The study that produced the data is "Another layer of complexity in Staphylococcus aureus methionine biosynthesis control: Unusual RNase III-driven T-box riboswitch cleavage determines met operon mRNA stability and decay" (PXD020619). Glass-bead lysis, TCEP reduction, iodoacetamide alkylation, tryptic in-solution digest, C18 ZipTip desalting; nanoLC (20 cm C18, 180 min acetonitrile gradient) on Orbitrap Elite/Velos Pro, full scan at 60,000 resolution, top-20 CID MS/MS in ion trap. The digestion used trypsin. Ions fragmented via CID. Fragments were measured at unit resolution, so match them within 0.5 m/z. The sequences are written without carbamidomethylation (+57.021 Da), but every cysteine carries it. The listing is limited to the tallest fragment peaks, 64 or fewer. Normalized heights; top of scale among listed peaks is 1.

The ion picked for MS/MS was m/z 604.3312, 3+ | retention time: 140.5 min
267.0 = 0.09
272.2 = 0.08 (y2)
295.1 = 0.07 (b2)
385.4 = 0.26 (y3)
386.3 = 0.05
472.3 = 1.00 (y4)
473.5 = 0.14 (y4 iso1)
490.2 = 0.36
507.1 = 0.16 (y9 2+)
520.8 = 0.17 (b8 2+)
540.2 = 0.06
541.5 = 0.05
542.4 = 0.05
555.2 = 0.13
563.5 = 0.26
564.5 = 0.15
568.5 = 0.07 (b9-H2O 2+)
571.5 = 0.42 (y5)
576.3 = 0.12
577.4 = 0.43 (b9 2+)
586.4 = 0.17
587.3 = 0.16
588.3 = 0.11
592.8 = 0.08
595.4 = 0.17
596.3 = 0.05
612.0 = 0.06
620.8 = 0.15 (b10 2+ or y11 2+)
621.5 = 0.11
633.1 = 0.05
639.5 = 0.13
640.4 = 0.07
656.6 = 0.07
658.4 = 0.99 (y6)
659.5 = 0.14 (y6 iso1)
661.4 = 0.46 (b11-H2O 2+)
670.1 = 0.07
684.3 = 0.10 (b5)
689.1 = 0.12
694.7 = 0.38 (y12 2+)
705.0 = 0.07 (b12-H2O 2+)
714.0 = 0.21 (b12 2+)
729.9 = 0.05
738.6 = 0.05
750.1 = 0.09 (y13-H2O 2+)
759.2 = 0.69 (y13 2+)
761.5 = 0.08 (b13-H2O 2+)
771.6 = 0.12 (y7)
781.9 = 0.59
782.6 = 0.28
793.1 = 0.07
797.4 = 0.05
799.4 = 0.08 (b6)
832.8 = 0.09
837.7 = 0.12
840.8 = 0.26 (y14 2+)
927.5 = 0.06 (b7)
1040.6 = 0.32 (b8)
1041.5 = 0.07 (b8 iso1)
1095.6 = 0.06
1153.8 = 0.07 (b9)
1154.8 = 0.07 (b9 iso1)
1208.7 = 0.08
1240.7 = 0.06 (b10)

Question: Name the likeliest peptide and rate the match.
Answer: MYEFLDKLISVSLPR
Assignment confidence: 0.99

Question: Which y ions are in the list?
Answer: y2, y3, y4, y5, y6, y7, y9, y12, y13 and y14.

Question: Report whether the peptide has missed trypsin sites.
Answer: 1 skipped, after K7.

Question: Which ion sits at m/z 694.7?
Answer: The signal at m/z 694.7 corresponds to y12 2+, namely the last 12 residues (FLDKLISVSLPR), charge 2+.